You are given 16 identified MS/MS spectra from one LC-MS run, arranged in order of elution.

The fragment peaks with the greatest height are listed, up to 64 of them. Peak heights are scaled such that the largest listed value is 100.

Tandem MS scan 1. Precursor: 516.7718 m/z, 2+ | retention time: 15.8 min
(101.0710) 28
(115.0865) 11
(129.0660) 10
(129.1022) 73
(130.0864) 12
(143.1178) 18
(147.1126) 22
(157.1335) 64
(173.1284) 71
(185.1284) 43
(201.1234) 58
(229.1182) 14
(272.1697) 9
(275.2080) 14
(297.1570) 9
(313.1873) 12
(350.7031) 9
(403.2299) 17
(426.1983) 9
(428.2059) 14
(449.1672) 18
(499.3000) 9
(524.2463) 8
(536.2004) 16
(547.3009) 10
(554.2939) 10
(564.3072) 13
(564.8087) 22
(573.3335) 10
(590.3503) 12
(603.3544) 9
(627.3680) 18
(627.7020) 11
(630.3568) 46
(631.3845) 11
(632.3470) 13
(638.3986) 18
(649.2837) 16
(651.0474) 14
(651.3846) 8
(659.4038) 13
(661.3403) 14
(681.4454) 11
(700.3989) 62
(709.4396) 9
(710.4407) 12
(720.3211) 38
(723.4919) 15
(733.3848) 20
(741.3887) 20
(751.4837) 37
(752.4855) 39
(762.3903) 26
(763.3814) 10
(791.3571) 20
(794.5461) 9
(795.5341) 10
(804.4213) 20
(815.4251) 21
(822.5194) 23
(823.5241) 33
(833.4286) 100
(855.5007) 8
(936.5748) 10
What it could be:
#1 DLATADVATR [90%]
Fragment annotation: 201.12 is a2, 229.12 is b2, 632.35 is y6, 733.38 is y7, 804.42 is y8
Probably mixed in: LAAVTRPLLPSKDPAQEKK, charge 4, m/z 516.31; its peaks: 147.11 is y1, 185.13 is b2, 275.21 is y2, 700.40 is y6, 709.44 is b7, 815.43 is y7, 822.52 is b8

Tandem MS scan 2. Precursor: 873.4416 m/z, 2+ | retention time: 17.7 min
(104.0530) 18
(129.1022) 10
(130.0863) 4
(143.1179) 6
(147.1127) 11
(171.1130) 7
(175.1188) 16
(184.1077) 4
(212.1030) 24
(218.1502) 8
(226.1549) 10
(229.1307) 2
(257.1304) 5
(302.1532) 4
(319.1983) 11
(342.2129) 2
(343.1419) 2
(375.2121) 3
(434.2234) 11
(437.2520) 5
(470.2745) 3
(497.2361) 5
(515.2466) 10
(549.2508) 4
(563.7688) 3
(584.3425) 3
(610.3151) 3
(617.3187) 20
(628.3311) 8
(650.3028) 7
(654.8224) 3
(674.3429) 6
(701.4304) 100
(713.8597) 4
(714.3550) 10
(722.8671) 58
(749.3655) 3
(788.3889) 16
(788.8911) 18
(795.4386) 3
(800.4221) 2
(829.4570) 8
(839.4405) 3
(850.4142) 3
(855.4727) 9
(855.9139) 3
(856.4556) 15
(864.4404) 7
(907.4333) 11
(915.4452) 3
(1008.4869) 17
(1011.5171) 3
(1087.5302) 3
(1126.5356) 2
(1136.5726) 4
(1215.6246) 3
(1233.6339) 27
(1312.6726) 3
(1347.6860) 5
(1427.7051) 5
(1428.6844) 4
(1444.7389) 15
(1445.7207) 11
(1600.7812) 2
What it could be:
#1 GLMPNPKTGTVTDDTAK [99%]
Fragment annotation: 104.05 is M immonium, 129.10 is y1-H2O, 130.09 is y1-NH3, 143.12 is a2, 147.11 is y1, 171.11 is b2, 184.11 is internal PN-CO, 212.10 is internal PN, 218.15 is y2, 226.15 is internal PK, 302.15 is b3, 319.20 is y3, 343.14 is internal MPN, 434.22 is y4, 437.25 is internal PNPK, 549.25 is y5, 584.34 is internal PKTGTV, 617.32 is y12^2+, 650.30 is y6, 674.34 is y13^2+, 713.86 is y14-H2O^2+, 714.36 is b14^2+, 722.87 is y14^2+, 749.37 is y7, 788.39 is y15^2+, 788.89 is y15^2+ isotope, 839.44 is b8, 850.41 is y8, 864.44 is precursor-H2O^2+, 907.43 is y9, 1008.49 is y10, 1136.57 is y11, 1215.62 is y12-H2O, 1233.63 is y12, 1312.67 is b13, 1347.69 is y13, 1427.71 is b14, 1444.74 is y14

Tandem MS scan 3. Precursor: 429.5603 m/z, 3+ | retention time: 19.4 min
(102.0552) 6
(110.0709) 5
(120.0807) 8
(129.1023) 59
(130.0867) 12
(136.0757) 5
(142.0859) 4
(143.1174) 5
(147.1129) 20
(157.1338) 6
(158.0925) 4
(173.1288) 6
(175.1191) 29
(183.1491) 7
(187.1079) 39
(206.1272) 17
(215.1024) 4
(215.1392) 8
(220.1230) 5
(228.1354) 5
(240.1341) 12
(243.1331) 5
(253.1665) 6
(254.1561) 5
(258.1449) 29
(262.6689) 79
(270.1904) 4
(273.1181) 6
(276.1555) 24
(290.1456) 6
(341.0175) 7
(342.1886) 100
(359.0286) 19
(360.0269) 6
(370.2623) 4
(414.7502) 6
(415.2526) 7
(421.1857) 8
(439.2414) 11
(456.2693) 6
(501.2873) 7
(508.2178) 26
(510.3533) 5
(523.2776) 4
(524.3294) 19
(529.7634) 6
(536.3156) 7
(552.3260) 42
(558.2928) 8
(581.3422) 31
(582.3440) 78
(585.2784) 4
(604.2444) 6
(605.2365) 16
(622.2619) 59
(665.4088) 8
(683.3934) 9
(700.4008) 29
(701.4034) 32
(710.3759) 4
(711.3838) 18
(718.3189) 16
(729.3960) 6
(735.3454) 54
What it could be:
#1 ARNPILNSMDR [99%]
Fragment annotation: 158.09 is y1-NH3, 175.12 is y1, 220.12 is b4^2+, 273.12 is y2-NH3, 290.15 is y2, 342.19 is b3, 421.19 is y3, 439.24 is b4, 508.22 is y4, 524.33 is a5, 552.33 is b5, 605.24 is y5-NH3, 622.26 is y5, 665.41 is b6, 718.32 is y6-NH3, 735.35 is y6

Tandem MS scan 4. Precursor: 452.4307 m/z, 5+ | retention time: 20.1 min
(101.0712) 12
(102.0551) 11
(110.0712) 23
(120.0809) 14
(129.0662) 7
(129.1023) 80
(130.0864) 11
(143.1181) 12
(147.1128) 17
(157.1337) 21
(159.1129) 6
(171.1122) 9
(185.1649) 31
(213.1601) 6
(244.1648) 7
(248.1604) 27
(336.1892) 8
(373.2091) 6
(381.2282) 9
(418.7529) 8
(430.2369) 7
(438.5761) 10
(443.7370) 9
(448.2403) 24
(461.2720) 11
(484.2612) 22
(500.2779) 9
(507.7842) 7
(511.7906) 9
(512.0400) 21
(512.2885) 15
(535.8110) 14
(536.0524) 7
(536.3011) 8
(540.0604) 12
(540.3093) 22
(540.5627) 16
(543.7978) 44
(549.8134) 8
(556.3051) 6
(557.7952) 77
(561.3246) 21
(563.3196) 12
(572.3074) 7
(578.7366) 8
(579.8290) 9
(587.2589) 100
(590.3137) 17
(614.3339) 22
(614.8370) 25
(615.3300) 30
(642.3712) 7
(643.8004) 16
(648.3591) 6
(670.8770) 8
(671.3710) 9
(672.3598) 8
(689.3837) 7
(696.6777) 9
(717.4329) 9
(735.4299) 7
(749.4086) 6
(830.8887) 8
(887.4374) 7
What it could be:
#1 VAGEKLGNGNYHEWIEGKEK [90%]
Fragment annotation: 102.06 is E immonium, 110.07 is H immonium, 129.10 is y1-H2O, 130.09 is y1-NH3, 143.12 is a2, 147.11 is y1, 171.11 is b2, 461.27 is y4, 572.31 is y5-H2O, 590.31 is y5, 696.68 is y18^3+, 830.89 is y14^2+, 887.44 is y15^2+

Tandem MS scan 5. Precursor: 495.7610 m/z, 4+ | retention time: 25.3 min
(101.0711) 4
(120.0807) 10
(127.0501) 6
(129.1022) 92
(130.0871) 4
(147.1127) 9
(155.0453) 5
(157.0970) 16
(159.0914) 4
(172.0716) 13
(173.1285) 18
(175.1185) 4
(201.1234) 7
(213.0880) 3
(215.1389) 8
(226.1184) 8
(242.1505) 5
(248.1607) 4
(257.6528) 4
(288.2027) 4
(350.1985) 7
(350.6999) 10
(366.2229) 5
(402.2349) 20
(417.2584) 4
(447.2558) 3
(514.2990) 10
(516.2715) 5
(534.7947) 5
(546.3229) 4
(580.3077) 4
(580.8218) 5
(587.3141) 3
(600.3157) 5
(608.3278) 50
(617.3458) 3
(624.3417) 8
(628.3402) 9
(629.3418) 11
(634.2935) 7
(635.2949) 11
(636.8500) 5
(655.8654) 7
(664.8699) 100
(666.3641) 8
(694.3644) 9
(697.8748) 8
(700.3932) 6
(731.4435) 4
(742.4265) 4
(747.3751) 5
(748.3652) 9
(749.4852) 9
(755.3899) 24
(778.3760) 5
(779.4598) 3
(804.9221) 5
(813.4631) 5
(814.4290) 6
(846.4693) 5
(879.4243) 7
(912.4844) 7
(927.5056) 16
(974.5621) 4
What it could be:
#1 GNVTVDFSWKDGKVSNVK [99%]
Fragment annotation: 120.08 is F immonium, 129.10 is y1-H2O, 130.09 is y1-NH3, 147.11 is y1, 155.05 is b2-NH3, 159.09 is W immonium, 172.07 is b2, 366.22 is y7^2+, 447.26 is y4, 546.32 is y5, 580.82 is y10^2+, 624.34 is y11^2+, 697.87 is y12^2+, 731.44 is y7, 755.39 is y13^2+, 804.92 is y14^2+, 846.47 is y8, 974.56 is y9

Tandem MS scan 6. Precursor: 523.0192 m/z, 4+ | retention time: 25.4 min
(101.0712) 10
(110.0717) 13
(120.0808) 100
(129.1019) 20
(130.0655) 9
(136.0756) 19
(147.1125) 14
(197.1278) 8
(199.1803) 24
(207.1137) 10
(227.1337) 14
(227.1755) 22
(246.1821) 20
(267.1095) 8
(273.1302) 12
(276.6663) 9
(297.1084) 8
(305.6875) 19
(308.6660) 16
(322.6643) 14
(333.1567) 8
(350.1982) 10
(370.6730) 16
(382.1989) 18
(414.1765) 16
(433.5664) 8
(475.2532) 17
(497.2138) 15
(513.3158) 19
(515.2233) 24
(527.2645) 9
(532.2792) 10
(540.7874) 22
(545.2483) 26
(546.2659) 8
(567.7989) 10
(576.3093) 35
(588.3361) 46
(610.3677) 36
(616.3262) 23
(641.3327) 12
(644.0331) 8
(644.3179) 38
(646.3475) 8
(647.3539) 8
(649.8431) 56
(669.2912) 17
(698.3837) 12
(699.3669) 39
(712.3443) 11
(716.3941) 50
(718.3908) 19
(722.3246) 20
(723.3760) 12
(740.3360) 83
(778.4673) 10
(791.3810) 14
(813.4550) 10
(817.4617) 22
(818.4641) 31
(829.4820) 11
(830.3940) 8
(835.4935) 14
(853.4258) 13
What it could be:
#1 GSRPM(+15.99)VFFANMGPLRQHK [90%]
Fragment annotation: 101.07 is Q immonium, 110.07 is H immonium, 120.08 is F immonium, 129.10 is y1-H2O, 147.11 is y1, 273.13 is b5^2+, 322.66 is b6^2+, 333.16 is internal FAN, 433.57 is y11^3+, 475.25 is y8-NH3^2+, 532.28 is y9-NH3^2+, 540.79 is y9^2+, 545.25 is b5, 567.80 is y10-NH3^2+, 576.31 is y10^2+, 616.33 is a6, 641.33 is y11-NH3^2+, 644.32 is b6, 649.84 is y11^2+, 723.38 is y12^2+, 778.47 is y6, 791.38 is b7, 818.46 is y7-NH3, 835.49 is y7
Probably mixed in: EHFTPGAIQLNDVK, charge 3, m/z 523.61; its peaks: 246.18 is y2, 267.11 is b2, 414.18 is b3, 515.22 is b4, 588.34 is y5, 716.39 is y6, 740.34 is b7, 829.48 is y7

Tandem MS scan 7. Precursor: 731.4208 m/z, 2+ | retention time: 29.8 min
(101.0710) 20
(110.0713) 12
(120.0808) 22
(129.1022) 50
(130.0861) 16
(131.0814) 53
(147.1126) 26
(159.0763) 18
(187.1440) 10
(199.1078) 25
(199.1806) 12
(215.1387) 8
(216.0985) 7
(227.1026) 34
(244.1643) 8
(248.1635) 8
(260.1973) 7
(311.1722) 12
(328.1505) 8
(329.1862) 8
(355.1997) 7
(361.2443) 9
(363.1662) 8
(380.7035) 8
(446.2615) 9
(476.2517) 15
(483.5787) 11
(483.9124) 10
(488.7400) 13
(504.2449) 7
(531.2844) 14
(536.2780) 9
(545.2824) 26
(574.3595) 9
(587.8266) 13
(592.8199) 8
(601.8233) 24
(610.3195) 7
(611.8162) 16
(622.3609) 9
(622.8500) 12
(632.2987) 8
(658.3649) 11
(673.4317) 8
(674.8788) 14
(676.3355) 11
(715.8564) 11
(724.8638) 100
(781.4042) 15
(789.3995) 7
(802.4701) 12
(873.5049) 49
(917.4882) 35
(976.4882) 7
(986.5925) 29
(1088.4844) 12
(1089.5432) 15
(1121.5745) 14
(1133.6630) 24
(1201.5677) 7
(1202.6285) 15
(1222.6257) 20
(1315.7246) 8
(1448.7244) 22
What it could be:
#1 ISQFIAEVKGELK [99%]
Fragment annotation: 101.07 is Q immonium, 120.08 is F immonium, 129.10 is y1-H2O, 130.09 is y1-NH3, 147.11 is y1, 260.20 is y2, 311.17 is b3-H2O, 329.19 is b3, 363.17 is internal SQF, 446.26 is y4, 476.25 is b4, 574.36 is y5, 592.82 is b11-H2O^2+, 601.82 is b11^2+, 622.36 is y11-H2O^2+, 622.85 is y11-NH3^2+, 658.36 is b12^2+, 673.43 is y6, 674.88 is y12^2+, 802.47 is y7, 873.50 is y8, 986.59 is y9, 1133.66 is y10, 1202.63 is b11, 1315.72 is b12
Probably mixed in: SAPEKNYKDTILLPETGFPMRGDLTK, charge 4, m/z 731.13; its peaks: 159.08 is b2, 361.24 is y3, 917.49 is y8, 1121.57 is y10, 1222.63 is y11, 1448.72 is y13

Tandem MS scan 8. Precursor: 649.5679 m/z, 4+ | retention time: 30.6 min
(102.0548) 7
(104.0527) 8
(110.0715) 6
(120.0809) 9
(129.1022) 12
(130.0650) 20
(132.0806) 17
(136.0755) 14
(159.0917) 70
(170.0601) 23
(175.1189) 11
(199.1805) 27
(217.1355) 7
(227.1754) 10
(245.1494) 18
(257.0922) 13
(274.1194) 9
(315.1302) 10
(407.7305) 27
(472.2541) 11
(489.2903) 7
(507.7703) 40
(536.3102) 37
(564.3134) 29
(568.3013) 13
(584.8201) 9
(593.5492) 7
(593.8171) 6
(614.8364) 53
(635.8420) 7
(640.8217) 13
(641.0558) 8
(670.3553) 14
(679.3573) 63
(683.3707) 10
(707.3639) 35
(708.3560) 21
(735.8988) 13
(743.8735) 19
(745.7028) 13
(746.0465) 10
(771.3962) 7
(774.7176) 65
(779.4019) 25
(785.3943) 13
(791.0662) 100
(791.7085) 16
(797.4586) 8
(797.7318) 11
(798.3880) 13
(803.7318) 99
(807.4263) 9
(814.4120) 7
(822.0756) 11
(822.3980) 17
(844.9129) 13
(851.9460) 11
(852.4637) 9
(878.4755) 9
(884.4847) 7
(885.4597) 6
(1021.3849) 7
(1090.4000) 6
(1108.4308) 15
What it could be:
#1 WSSDGREGYSIETLAEPLDRGTR [99%]
Fragment annotation: 102.05 is E immonium, 136.08 is Y immonium, 159.09 is W immonium, 175.12 is y1, 245.15 is y4^2+, 274.12 is b2, 407.73 is y7^2+, 472.25 is y8^2+, 489.29 is y4, 507.77 is y9^2+, 564.31 is y10^2+, 614.84 is y11^2+, 670.36 is y12-H2O^2+, 679.36 is y12^2+, 707.36 is y19^3+, 735.90 is y13^2+, 745.70 is y20^3+, 774.72 is y21^3+, 803.73 is y22^3+, 851.95 is y15-H2O^2+, 1108.43 is b10-NH3

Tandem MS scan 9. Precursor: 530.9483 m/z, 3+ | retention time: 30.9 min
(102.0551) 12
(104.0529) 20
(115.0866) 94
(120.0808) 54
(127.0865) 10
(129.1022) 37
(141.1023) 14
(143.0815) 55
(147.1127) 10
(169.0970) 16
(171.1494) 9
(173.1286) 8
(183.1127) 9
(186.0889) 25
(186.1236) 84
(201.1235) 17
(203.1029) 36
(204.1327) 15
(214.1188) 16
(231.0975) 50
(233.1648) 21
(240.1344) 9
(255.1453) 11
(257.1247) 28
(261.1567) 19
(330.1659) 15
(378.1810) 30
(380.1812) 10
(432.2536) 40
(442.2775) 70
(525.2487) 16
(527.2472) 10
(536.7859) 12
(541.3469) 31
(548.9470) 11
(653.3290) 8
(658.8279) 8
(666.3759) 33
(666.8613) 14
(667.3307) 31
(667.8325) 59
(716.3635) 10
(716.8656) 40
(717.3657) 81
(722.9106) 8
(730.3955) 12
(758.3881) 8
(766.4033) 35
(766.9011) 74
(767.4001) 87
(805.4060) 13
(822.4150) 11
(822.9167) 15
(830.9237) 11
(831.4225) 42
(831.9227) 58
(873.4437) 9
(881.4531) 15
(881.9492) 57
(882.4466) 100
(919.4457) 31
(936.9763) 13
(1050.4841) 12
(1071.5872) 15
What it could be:
#1 MAVRFAENMVGLPR [90%]
Fragment annotation: 102.06 is E immonium, 104.05 is M immonium, 120.08 is F immonium, 255.15 is y2-NH3, 442.28 is y4, 541.35 is y5, 730.40 is y13^2+, 805.41 is b7, 919.45 is b8, 1050.48 is b9

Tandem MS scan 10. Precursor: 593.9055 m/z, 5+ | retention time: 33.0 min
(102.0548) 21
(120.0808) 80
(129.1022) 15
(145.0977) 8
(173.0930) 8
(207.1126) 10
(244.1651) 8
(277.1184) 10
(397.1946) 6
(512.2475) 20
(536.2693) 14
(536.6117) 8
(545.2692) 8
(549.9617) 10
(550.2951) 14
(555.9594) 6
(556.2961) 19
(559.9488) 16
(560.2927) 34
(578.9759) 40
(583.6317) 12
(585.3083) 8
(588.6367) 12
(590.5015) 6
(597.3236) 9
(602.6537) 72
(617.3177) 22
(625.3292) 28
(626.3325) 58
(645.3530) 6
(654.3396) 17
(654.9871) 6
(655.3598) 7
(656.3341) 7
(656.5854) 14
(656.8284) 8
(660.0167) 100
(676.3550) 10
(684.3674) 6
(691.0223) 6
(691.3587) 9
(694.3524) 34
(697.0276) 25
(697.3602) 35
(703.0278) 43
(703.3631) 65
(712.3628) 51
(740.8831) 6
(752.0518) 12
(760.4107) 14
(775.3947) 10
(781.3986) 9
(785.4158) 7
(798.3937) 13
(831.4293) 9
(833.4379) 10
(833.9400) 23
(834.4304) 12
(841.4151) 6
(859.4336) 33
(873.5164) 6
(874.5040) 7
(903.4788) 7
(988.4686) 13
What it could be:
#1 ERPELSFETAASTEALAERMRGMVRK [90%]
Fragment annotation: 102.05 is a1, 120.08 is F immonium, 129.10 is y1-H2O, 145.10 is internal TA-CO, 173.09 is internal TA, 277.12 is internal FE, 512.25 is b4, 545.27 is b9^2+, 549.96 is y14^3+, 550.30 is y14^3+ isotope, 578.98 is y15^3+, 590.50 is precursor-NH3^5+, 602.65 is y16^3+, 625.33 is b5, 626.33 is y17^3+, 660.02 is y18^3+, 684.37 is a6, 694.35 is b6-H2O, 703.03 is y19^3+, 703.36 is y19^3+ isotope, 712.36 is b6, 752.05 is y20^3+, 841.42 is b7-H2O, 859.43 is b7, 903.48 is y16^2+, 988.47 is b8

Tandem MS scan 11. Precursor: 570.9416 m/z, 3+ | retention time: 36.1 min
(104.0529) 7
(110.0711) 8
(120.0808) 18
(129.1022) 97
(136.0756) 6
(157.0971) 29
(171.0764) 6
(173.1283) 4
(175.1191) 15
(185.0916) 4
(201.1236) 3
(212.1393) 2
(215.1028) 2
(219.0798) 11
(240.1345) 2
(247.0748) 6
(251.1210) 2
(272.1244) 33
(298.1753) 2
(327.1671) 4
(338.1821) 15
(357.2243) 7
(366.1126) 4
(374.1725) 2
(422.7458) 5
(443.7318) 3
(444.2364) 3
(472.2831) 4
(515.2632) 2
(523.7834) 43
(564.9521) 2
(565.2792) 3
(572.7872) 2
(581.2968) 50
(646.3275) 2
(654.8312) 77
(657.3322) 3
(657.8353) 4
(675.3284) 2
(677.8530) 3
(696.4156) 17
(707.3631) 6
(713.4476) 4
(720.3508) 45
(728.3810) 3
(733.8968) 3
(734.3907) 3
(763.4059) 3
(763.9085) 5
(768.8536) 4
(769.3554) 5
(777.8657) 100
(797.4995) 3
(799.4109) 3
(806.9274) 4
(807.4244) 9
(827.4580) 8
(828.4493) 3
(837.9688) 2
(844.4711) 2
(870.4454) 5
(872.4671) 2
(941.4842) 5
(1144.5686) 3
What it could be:
#1 GVDMFDCVMPTRLAR [99%]
Fragment annotation: 104.05 is M immonium, 120.08 is F immonium, 129.10 is a2, 157.10 is b2, 175.12 is y1, 215.10 is internal VD, 219.08 is internal DM-CO, 247.07 is internal DM, 272.12 is b3, 357.22 is y6^2+, 366.11 is internal FDC, 422.75 is y7^2+, 472.28 is y8^2+, 523.78 is y9^2+, 572.79 is y10-NH3^2+, 581.30 is y10^2+, 654.83 is y11^2+, 696.42 is y6-NH3, 713.45 is y6, 720.35 is y12^2+, 768.85 is b14^2+, 769.36 is y13-NH3^2+, 777.87 is y13^2+, 827.46 is y7-NH3, 1144.57 is y10-NH3

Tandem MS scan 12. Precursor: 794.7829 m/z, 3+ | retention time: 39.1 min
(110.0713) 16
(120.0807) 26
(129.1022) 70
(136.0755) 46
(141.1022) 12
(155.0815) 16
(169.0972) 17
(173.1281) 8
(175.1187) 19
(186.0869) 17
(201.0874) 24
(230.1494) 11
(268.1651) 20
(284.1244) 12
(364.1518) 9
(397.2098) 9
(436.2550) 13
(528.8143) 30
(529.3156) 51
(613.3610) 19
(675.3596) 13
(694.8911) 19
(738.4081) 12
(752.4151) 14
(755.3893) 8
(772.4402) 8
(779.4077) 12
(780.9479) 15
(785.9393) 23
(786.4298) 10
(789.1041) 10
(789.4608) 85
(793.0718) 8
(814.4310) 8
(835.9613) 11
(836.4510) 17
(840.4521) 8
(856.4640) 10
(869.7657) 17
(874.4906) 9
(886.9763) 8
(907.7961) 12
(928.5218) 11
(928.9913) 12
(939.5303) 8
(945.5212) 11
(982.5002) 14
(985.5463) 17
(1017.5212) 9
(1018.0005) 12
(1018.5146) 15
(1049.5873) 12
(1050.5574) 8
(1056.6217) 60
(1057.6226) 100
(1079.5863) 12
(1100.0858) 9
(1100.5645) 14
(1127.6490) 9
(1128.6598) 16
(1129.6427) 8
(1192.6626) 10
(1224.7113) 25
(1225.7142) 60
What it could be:
#1 ANVKDALQVLNSALAAKGWERK [90%]
Fragment annotation: 129.10 is y1-H2O, 186.09 is b2, 675.36 is y5, 786.43 is y6-NH3, 789.10 is precursor-NH3^3+, 835.96 is y15^2+, 840.45 is b8, 856.46 is y7-H2O, 874.49 is y7, 939.53 is b9, 945.52 is y8, 985.55 is y18^2+, 1049.59 is y19^2+, 1129.64 is y10
Probably mixed in: EAYPAPGIPVIFSAR, charge 2, m/z 794.44; its peaks: 175.12 is y1, 201.09 is b2, 364.15 is b3, 789.46 is y7, 1056.62 is y10, 1127.65 is y11, 1224.71 is y12

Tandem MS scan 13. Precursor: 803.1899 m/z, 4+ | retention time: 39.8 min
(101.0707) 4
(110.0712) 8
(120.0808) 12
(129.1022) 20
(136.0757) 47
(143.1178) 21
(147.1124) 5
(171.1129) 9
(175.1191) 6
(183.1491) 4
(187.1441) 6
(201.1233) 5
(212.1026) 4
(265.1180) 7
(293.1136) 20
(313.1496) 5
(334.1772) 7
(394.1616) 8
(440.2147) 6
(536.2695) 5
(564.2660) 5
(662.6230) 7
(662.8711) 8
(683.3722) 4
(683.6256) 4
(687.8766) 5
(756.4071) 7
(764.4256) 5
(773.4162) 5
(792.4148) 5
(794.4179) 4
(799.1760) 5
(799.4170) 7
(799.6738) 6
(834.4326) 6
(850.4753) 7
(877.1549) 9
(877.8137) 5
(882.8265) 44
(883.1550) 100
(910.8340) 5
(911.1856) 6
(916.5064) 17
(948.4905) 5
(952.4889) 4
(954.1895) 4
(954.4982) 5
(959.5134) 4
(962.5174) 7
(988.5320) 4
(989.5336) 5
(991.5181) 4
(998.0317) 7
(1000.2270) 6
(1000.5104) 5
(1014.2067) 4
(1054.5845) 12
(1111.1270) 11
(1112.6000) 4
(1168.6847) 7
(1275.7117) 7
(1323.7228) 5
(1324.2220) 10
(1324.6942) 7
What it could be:
#1 GIYETPGGTILLAAHRDIETITIDREVQK [90%]
Fragment annotation: 101.07 is Q immonium, 110.07 is H immonium, 129.10 is y1-H2O, 136.08 is Y immonium, 143.12 is a2, 147.11 is y1, 171.11 is b2, 212.10 is internal PGG, 313.15 is internal TPGG, 334.18 is b3, 394.16 is internal YET, 536.27 is a5, 564.27 is b5, 756.41 is y6-H2O, 850.48 is y23^3+, 882.83 is y24^3+, 883.16 is y24^3+ isotope, 916.51 is y25^3+, 959.51 is y26^3+, 962.52 is y16^2+, 988.53 is y8, 989.53 is y17-NH3^2+, 998.03 is y17^2+, 1054.58 is y18^2+, 1111.13 is y19^2+, 1323.72 is y24^2+, 1324.22 is y24^2+ isotope

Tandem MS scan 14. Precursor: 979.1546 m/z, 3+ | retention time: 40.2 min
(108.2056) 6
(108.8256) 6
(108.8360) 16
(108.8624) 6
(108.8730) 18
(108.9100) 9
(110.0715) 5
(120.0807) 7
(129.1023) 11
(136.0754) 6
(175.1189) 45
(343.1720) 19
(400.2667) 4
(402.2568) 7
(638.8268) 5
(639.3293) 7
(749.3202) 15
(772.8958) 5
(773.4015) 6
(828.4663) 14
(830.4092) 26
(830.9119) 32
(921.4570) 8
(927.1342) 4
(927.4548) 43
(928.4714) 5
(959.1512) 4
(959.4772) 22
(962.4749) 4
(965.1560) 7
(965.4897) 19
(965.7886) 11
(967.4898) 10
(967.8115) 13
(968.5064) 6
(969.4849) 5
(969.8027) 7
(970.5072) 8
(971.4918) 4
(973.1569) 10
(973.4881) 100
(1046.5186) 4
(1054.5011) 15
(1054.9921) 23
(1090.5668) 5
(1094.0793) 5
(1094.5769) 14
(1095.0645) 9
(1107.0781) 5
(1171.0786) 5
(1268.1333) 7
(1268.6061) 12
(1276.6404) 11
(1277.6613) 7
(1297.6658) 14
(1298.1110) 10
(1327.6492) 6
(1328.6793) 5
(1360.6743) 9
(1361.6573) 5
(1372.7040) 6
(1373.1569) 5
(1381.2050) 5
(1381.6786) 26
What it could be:
#1 RADYQDLIRGVAGEDWFDISPEARR [90%]
Fragment annotation: 120.08 is F immonium, 136.08 is Y immonium, 175.12 is y1, 343.17 is b3, 402.26 is y3, 638.83 is y10^2+, 639.33 is y10^2+ isotope, 749.32 is b6, 772.90 is b14^2+, 773.40 is b14^2+ isotope, 828.47 is y7, 830.41 is b15^2+, 830.91 is b15^2+ isotope, 973.16 is precursor-H2O^3+, 973.49 is precursor-NH3^3+, 1054.50 is b18^2+, 1090.57 is y9, 1094.08 is y19^2+, 1276.64 is y10, 1381.68 is y24-NH3^2+

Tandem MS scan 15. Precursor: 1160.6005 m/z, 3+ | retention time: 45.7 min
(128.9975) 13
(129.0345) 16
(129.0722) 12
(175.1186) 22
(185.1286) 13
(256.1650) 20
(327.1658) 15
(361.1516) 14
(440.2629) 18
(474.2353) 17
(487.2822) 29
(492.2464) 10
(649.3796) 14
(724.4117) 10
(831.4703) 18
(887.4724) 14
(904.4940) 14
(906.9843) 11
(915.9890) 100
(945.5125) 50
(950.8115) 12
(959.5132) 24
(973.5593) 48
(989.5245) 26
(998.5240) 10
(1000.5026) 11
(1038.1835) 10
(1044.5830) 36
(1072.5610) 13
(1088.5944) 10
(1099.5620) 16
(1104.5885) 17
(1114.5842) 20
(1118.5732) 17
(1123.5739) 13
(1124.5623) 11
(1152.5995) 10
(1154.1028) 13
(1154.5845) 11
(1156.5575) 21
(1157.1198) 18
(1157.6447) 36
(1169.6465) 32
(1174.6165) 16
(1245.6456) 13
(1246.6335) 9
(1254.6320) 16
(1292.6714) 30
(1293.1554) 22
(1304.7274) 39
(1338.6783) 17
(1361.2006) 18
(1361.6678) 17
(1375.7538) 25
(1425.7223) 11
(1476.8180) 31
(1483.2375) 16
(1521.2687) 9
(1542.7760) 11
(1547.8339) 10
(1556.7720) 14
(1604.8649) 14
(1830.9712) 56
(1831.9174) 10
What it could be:
#1 LAALFDEHGALDRLQGFVSGHACALYGLNPPAR [90%]
Fragment annotation: 175.12 is y1, 185.13 is b2, 256.17 is b3, 440.26 is y4, 724.41 is y7, 887.47 is y8, 1154.58 is precursor-H2O^3+, 1174.62 is y11, 1245.65 is y12, 1254.63 is y24-H2O^2+
Probably mixed in: SGISFPEGATAFLVNGNSSLVVR, charge 2, m/z 1161.60; its peaks: 492.25 is b5, 831.47 is y8, 945.51 is y9, 1044.58 is y10, 1304.73 is y12, 1476.82 is y14, 1830.97 is y18

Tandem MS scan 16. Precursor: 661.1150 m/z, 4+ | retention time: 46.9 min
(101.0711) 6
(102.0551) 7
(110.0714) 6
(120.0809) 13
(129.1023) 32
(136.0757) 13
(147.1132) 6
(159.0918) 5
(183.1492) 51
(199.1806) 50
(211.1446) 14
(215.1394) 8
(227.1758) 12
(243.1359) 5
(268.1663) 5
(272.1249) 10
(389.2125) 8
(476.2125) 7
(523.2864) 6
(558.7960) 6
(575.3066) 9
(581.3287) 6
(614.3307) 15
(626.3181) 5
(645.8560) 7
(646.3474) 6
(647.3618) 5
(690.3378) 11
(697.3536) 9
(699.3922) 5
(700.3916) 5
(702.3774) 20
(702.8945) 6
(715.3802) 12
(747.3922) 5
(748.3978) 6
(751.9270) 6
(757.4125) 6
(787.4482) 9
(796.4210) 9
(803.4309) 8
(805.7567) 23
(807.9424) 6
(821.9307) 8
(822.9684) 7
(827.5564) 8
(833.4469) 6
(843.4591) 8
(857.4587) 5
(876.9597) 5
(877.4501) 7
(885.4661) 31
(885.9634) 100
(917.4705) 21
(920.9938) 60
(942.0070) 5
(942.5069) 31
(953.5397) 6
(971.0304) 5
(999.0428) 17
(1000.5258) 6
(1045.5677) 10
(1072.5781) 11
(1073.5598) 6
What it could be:
#1 LLGDVFGVPEKAAEAVKNIDEAVTR [99%]
Fragment annotation: 102.06 is E immonium, 120.08 is F immonium, 199.18 is a2, 227.18 is b2, 272.12 is internal GDV, 523.29 is y9^2+, 575.31 is y5, 614.33 is y17^3+, 626.32 is internal PEKAAE, 647.36 is y18^3+, 690.34 is y6, 702.38 is b7, 715.38 is y20^3+, 748.40 is y21^3+, 803.43 is y7, 805.76 is y23^3+, 807.94 is y15^2+, 843.46 is y24^3+, 917.47 is y8, 920.99 is y17^2+, 999.04 is y19^2+, 1045.57 is y9, 1072.58 is y20^2+

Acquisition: Material from Akkermansia muciniphila ATCC BAA-835 was analysed. Experimental condition: strain: MucT (ATCC BAA-835); material: cells; medium: basal medium; treatment: vehicle control; time: 21 h. Digestion: trypsin. Fragmentation by HCD; spectra measured on Orbitrap Exploris 480.